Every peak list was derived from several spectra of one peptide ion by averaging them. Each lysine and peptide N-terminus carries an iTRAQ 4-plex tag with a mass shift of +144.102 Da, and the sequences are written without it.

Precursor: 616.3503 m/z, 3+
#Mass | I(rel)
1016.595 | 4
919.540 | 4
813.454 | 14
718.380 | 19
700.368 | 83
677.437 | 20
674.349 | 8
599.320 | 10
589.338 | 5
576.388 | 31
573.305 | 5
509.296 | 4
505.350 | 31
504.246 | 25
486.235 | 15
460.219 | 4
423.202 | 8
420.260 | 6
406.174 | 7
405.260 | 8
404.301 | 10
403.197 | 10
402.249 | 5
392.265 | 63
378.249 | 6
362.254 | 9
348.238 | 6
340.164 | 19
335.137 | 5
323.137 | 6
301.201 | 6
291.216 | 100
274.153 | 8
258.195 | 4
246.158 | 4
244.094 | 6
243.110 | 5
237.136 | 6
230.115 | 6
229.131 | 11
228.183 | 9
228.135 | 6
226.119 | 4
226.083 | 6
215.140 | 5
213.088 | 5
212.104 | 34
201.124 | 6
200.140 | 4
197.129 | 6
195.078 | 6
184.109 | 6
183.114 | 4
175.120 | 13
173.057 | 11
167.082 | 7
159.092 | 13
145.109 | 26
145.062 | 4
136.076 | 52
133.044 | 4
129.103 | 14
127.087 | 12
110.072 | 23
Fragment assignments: 291.216 = y1 | 392.265 = y2 | 505.350 = y3 | 576.388 = y4 | 677.437 = y5 | 919.540 = y7 | 1016.595 = y8 | 274.153 = b1 | 403.197 = b2 | 504.246 = b3 | 718.380 = b5 | 486.235 = b3-H2O | 599.320 = b4-H2O | 700.368 = b5-H2O | 813.454 = b6-H2O | 246.158 = a1 | 184.109 = internal PN-CO | 197.129 = internal TI-H2O | 212.104 = internal PN | 215.140 = internal TI | 230.115 = internal QT | 243.110 = internal NQ | 340.164 = internal PNQ | 145.109 = tag ion
Possible peptides:
#1 EETITIPNQTAITK - 0.99
Molecular formula: C75[13C]6H139N19[15N]2O27
Theoretical neutral mass: 1846.0291 Da
Share of listed intensity explained: 62%
Cleavages seen: 11 of 13
Order not fixed by the main ion series: I4-T5, N8-Q9

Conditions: The sample material stems from Plasmodium falciparum. The data were collected using HCD fragmentation.